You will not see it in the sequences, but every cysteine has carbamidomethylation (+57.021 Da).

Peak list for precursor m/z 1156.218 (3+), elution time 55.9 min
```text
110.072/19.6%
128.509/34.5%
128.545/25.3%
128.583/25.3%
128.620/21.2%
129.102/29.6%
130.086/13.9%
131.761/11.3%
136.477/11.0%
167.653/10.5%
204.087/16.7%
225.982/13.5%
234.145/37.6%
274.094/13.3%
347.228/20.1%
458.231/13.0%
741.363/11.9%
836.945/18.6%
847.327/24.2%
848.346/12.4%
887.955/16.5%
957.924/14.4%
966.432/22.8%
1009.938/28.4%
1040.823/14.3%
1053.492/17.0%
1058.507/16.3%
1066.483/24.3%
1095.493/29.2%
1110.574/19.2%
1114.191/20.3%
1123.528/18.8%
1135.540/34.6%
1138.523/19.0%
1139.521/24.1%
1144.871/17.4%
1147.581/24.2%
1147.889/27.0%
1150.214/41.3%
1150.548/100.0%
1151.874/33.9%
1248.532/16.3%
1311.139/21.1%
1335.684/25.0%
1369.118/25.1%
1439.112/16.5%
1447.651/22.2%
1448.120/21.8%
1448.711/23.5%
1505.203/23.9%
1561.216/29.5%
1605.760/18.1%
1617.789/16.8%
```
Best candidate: KEAENCDCLQGFQLTHSLGGGTGSGMGTLLISK
Posterior probability: 90%
Mods: only the fixed ones
Molecular formula: C144H236N42O51S3
Share of listed intensity explained: 46%
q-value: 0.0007
Order not shown by the fragments: K1-E4, N5-D7, C8-T15, G19-T28, S32-K33
Peak identities: 110.072 Imm-H; 129.102 y1-18; 130.086 y1-17; 234.145 y2; 347.228 y3; 458.231 b4; 836.945 y18^2+; 847.327 b7; 957.924 b16-17^2+; 966.432 b16^2+; 1009.938 b17^2+; 1066.483 b18^2+; 1147.581 y12-17; 1150.214 p-18^3+; 1150.548 p-17^3+; 1335.684 y15; 1439.112 b28-17^2+; 1447.651 b28^2+; 1505.203 y29^2+; 1561.216 y30-17^2+

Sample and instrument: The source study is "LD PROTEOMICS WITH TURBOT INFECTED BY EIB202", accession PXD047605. Organism(s): Scophthalmus maximus. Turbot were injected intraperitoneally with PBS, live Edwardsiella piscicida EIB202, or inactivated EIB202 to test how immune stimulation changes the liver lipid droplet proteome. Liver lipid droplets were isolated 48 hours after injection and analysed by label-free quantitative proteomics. Sample conditions: material: liver lipid droplets; time: 48 hours post-injection; treatment: PBS injection (control). The protease here was trypsin. Measured on Q Exactive HF (HCD).